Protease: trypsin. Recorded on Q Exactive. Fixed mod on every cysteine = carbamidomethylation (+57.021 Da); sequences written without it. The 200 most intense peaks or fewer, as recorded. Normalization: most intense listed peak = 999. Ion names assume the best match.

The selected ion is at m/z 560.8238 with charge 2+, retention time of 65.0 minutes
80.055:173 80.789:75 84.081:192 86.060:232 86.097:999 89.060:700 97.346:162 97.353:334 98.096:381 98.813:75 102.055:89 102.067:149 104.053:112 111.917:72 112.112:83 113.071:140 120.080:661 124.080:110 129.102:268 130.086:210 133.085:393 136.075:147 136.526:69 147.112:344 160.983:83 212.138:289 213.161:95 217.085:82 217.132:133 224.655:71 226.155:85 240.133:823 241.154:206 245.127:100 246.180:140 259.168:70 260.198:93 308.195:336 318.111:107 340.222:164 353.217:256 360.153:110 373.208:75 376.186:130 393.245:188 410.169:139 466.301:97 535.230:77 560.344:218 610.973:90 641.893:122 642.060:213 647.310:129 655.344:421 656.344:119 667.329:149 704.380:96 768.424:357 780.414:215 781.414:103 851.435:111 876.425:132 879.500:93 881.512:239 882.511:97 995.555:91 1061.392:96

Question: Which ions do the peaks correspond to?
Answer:
mz,ion
86.097,Imm-L/I
240.133,b2
120.080,Imm-F
655.344,y5
98.096,a1
768.424,y6
147.112,y1
212.138,a2
129.102,y1-18
353.217,b3
881.512,y7
130.086,y1-17
84.081,Imm-K-17
393.245,y3
246.180,y2
410.169,int(FDF)
376.186,int(LFD)
656.344,y5 isotope
882.511,y7 isotope
466.301,b4
995.555,y8

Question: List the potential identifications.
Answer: (+26.02)-VNILFDFVK
Confidence: high

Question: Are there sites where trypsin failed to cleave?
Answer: Missed cleavages: none.